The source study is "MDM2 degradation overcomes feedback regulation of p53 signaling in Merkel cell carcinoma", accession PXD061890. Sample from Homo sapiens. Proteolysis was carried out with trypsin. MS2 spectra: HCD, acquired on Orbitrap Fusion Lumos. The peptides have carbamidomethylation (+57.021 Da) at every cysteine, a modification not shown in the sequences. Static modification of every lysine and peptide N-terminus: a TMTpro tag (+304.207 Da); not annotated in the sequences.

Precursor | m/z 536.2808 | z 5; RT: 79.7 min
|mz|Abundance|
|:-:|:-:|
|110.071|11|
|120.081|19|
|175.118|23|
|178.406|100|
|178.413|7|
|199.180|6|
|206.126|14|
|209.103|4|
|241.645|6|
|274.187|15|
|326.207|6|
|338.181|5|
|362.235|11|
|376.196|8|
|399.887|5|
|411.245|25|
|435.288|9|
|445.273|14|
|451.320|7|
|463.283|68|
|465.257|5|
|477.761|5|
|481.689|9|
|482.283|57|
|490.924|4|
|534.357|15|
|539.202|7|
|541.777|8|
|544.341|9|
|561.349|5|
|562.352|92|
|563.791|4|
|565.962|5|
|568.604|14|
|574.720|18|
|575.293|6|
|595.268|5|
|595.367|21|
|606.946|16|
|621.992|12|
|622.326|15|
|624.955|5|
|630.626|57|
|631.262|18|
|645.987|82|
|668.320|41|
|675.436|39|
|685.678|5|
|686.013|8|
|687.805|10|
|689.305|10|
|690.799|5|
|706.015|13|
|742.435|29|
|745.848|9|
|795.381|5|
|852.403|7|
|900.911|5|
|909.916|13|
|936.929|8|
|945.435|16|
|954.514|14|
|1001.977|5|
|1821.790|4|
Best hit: unidentified
Neutral mass: 2676.368 Da